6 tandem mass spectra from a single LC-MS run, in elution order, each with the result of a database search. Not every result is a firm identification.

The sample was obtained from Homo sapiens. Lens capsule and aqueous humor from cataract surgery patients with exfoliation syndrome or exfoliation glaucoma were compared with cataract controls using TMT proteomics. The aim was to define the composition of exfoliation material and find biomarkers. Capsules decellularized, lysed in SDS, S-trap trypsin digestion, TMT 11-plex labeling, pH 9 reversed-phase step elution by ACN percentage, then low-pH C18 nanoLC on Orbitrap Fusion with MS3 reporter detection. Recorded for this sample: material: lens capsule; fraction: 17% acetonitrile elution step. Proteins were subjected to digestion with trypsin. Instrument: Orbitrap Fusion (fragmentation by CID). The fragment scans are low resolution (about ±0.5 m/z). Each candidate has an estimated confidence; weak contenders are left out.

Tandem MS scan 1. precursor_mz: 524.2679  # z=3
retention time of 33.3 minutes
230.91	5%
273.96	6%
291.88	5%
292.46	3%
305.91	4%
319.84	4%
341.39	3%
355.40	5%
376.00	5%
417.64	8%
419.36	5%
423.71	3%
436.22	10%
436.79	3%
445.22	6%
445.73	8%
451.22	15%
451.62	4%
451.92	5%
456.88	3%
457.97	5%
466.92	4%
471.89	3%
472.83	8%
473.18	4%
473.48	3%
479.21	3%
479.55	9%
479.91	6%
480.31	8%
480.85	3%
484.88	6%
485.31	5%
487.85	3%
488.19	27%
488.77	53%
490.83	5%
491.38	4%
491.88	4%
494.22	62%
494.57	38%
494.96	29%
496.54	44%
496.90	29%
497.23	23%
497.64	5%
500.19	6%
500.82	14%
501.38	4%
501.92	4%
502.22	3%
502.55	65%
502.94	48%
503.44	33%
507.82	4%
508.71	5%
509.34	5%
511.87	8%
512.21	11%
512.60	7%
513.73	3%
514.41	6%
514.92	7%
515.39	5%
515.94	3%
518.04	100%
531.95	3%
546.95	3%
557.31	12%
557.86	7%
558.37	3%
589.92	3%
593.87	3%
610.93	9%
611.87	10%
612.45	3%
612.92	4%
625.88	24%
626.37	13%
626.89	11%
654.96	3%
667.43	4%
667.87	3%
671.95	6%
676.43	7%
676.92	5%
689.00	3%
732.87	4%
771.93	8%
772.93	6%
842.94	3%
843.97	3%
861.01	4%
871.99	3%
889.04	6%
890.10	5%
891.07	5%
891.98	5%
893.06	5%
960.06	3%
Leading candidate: no reliable match

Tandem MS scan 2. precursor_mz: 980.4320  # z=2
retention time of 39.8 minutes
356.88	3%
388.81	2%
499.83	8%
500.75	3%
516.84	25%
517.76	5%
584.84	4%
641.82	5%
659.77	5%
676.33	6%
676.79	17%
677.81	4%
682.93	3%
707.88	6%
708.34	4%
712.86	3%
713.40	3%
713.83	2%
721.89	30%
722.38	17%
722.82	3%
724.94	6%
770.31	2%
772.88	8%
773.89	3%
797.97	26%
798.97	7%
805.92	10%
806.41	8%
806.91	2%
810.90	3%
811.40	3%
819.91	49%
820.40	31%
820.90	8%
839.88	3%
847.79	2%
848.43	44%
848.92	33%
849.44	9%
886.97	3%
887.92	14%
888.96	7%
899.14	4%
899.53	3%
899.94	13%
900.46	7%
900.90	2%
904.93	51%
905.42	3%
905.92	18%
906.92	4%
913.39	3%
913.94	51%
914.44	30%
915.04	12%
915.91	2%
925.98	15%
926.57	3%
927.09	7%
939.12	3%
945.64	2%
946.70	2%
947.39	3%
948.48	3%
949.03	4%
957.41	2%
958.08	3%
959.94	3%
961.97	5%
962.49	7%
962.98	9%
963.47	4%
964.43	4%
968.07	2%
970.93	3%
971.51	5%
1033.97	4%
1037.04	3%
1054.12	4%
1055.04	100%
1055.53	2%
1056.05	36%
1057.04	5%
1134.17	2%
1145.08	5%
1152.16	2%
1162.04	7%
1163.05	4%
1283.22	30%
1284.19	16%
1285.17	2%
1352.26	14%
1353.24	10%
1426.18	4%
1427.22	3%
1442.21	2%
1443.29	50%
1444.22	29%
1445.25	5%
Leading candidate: (tmt)-HSQTDQEPMC(cam)PVGMN (99%)
Intensity explained: 58% | Bond coverage: 10 of 14 | Protein match: Collagen alpha-2(IV) chain (COL4A2, P08572) | Location: 1495-1509 | Order not fixed by the main ion series: H1-T4, P11-V12
Ions assigned: 499.83 y(5)-NH3, 500.75 y(5)-NH3 isotope, 516.84 y(5), 517.76 y(5) isotope, 676.79 y(6), 677.81 y(6) isotope, 682.93 b(4), 721.89 b(10)^2, 797.97 b(5), 798.97 b(5) isotope, 819.91 b(12)^2, 848.43 b(13)^2, 887.92 y(8)-NH3, 888.96 y(8)-NH3 isotope, 904.93 y(8), 913.94 b(14)^2, 925.98 b(6), 1033.97 y(9), 1037.04 b(7)-H2O, 1055.04 b(7), 1134.17 b(8)-H2O, 1145.08 y(10)-NH3, 1152.16 b(8), 1162.04 y(10), 1163.05 y(10) isotope, 1283.22 b(9), 1284.19 b(9) isotope, 1426.18 b(10)-NH3, 1427.22 b(10)-NH3 isotope, 1443.29 b(10), 1444.22 b(10) isotope

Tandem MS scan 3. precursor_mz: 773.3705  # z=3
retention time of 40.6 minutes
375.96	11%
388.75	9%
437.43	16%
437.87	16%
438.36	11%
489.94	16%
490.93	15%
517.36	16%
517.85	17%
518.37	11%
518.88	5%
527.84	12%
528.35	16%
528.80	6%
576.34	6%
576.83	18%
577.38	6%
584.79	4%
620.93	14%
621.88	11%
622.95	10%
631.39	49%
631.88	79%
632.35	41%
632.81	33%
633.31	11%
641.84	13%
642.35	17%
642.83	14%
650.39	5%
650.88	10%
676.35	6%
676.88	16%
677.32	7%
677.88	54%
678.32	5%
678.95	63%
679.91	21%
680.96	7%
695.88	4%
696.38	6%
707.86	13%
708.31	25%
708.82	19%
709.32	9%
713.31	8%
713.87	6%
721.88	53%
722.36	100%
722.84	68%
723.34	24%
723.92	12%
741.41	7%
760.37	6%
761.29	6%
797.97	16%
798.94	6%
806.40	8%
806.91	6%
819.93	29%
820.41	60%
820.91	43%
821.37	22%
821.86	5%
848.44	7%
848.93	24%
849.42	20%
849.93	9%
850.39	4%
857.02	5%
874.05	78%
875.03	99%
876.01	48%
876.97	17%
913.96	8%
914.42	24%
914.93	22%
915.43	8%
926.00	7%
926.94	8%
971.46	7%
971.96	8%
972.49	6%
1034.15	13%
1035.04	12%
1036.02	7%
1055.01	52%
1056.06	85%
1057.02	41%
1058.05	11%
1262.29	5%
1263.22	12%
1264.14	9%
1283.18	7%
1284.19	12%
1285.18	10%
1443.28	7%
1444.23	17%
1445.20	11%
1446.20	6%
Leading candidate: (tmt)-HSQTDQEPMC(cam)PVGMN(deam)K(tmt) (40%) / (tmt)-HSQTDQ(deam)EPMC(cam)PVGMNK(tmt) (30%) / (tmt)-HSQ(deam)TDQEPMC(cam)PVGMNK(tmt) (20%)
Protein match: Collagen alpha-2(IV) chain (COL4A2, P08572) | Location: 1495-1510
Ions assigned for the leading candidate: 375.96 y(1), 437.87 y(6)^2, 527.84 b(7)^2, 576.83 b(8)^2, 631.88 y(9)^2, 642.35 b(9)^2, 678.95 y(4), 679.91 y(4) isotope, 722.36 b(10)^2, 797.97 b(5), 798.94 b(5) isotope, 820.41 b(12)^2, 848.93 b(13)^2, 875.03 y(6), 876.01 y(6) isotope, 914.42 b(14)^2, 926.00 b(6), 1055.01 b(7), 1263.22 y(9), 1264.14 y(9) isotope, 1283.18 b(9), 1443.28 b(10)

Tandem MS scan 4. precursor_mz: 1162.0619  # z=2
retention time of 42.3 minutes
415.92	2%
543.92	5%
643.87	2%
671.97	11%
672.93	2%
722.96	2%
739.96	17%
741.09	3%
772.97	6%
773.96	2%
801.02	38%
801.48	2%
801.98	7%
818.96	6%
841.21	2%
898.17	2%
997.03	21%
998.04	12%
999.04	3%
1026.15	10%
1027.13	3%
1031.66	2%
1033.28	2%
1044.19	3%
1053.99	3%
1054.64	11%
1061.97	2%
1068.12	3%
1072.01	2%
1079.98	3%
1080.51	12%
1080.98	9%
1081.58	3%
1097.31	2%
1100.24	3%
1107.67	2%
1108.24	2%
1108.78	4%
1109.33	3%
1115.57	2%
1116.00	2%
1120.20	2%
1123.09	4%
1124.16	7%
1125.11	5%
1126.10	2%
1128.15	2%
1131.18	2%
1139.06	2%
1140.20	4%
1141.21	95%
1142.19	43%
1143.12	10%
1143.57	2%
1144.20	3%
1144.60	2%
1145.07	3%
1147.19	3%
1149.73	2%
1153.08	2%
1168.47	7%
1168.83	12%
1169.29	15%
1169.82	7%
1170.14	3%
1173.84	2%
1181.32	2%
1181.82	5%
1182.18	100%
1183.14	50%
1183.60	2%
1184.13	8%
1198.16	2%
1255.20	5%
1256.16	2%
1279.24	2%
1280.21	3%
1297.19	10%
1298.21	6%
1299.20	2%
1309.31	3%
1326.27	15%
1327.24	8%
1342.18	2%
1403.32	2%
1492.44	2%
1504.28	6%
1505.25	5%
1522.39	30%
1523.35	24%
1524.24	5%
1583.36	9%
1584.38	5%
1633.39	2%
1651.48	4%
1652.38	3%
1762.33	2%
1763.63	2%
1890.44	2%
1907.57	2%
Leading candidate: (tmt)-SVQQEPQN(deam)GGAPC(cam)PPLEER (98%)
Intensity explained: 70% | Bond coverage: 10 of 18 | Protein match: Somatomedin-B and thrombospondin type-1 domain-containing protein (SBSPON, Q8IVN8) | Location: 100-118 | Order not fixed by the main ion series: S1-Q3, P12-C13, P14-R19
Ions assigned: 543.92 b(3), 671.97 b(4), 672.93 b(4) isotope, 722.96 y(6)-NH3, 739.96 y(6), 741.09 y(6) isotope, 801.02 b(5), 898.17 b(6), 997.03 y(8), 998.04 y(8) isotope, 1026.15 b(7), 1027.13 b(7) isotope, 1068.12 y(9), 1108.24 y(10)-NH3, 1124.16 b(8)-NH3, 1141.21 b(8), 1142.19 b(8) isotope, 1182.18 y(11), 1183.14 y(11) isotope, 1198.16 b(9), 1255.20 b(10), 1256.16 b(10) isotope, 1279.24 y(12)-H2O, 1280.21 y(12)-NH3, 1297.19 y(12), 1298.21 y(12) isotope, 1309.31 b(11)-NH3, 1326.27 b(11), 1327.24 b(11) isotope, 1504.28 y(14)-H2O, 1522.39 y(14), 1523.35 y(14) isotope, 1583.36 b(13), 1584.38 b(13) isotope, 1633.39 y(15)-H2O, 1651.48 y(15)

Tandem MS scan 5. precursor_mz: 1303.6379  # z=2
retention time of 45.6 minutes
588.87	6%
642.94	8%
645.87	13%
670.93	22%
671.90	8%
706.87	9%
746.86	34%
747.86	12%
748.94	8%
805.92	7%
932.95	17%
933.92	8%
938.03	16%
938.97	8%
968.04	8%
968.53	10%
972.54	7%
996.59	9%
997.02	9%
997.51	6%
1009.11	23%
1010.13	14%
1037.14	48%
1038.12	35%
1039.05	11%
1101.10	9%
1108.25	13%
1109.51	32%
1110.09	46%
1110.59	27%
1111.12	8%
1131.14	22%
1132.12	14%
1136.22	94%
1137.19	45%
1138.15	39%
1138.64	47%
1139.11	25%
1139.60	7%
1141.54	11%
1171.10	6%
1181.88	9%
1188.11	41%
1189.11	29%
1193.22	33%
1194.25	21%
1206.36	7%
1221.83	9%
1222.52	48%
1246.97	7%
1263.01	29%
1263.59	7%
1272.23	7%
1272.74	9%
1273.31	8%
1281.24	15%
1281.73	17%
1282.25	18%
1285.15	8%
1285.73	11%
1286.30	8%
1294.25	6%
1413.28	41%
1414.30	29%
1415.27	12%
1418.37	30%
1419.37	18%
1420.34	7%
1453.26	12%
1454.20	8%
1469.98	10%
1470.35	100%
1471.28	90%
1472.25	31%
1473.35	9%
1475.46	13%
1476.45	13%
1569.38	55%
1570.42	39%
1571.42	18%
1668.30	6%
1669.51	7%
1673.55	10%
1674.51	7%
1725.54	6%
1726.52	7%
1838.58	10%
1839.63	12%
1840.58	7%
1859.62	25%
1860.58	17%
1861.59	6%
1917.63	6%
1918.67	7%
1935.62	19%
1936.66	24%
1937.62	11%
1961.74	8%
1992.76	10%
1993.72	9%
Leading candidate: (tmt)-TGP(ox)P(ox)GPP(ox)GVVGPQGPTGETGPMGER (80%) / something unlisted (20%)
Ions assigned: 588.87 y(5), 642.94 a(5), 645.87 y(6), 670.93 b(5), 671.90 b(5) isotope, 746.86 y(7), 747.86 y(7) isotope, 932.95 y(9), 933.92 y(9) isotope, 938.03 b(8), 938.97 b(8) isotope, 968.04 y(20)^2, 996.59 y(21)^2, 1009.11 a(9), 1037.14 b(9), 1038.12 b(9) isotope, 1108.25 a(10), 1110.09 y(23)^2, 1131.14 y(11), 1132.12 y(11) isotope, 1136.22 b(10), 1137.19 b(10) isotope, 1138.64 y(24)^2, 1171.10 y(12)-NH3, 1188.11 y(12), 1189.11 y(12) isotope, 1193.22 b(11), 1194.25 b(11) isotope, 1272.23 b(12)-H2O, 1273.31 b(12)-NH3, 1294.25 parent-H2O^2, 1413.28 y(14), 1414.30 y(14) isotope, 1418.37 b(13), 1419.37 b(13) isotope, 1453.26 y(15)-NH3, 1454.20 y(15)-NH3 isotope, 1470.35 y(15), 1471.28 y(15) isotope, 1475.46 b(14), 1476.45 b(14) isotope, 1569.38 y(16), 1570.42 y(16) isotope, 1668.30 y(17), 1673.55 b(16), 1674.51 b(16) isotope, 1725.54 y(18), 1726.52 y(18) isotope, 1838.58 y(19), 1839.63 y(19) isotope, 1859.62 b(18), 1860.58 b(18) isotope, 1917.63 y(20)-H2O, 1918.67 y(20)-H2O isotope, 1935.62 y(20), 1936.66 y(20) isotope

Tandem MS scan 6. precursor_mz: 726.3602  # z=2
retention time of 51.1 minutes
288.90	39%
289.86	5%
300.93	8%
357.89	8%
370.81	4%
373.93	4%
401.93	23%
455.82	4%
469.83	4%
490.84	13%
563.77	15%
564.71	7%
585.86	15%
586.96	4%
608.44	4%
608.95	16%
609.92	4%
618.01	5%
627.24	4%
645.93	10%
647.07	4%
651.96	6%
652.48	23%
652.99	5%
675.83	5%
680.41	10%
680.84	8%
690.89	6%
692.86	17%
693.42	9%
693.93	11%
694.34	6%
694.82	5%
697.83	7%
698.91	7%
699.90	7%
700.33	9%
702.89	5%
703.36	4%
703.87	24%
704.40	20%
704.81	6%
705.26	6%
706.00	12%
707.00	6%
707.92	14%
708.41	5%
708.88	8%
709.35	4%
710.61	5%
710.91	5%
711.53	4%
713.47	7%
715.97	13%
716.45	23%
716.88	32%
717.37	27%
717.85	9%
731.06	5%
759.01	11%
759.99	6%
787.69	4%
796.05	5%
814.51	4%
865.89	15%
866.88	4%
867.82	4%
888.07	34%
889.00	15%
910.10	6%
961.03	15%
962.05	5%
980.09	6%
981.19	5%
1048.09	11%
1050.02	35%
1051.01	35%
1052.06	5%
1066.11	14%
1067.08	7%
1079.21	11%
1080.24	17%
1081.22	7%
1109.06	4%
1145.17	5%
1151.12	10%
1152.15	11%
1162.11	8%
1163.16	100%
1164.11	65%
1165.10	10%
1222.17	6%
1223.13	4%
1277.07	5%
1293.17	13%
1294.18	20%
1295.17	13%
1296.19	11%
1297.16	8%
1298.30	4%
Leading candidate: (tmt)-ATPFIEC(cam)N(deam)GGR (90%)
Intensity explained: 40% | Bond coverage: 7 of 10 | Protein match: Collagen alpha-2(IV) chain (COL4A2, P08572) | Location: 1652-1662 | Order not fixed by the main ion series: P3-F4, G9-R11
Ions assigned: 288.90 y(3), 300.93 b(1), 373.93 a(2), 401.93 b(2), 563.77 y(5), 564.71 y(5) isotope, 618.01 a(4), 645.93 b(4), 647.07 b(4) isotope, 675.83 y(6)-NH3, 692.86 y(6), 716.88 parent-H2O^2, 759.01 b(5), 759.99 b(5) isotope, 888.07 b(6), 889.00 b(6) isotope, 1048.09 b(7), 1050.02 y(9), 1145.17 b(8)-H2O, 1151.12 y(10), 1163.16 b(8), 1164.11 b(8) isotope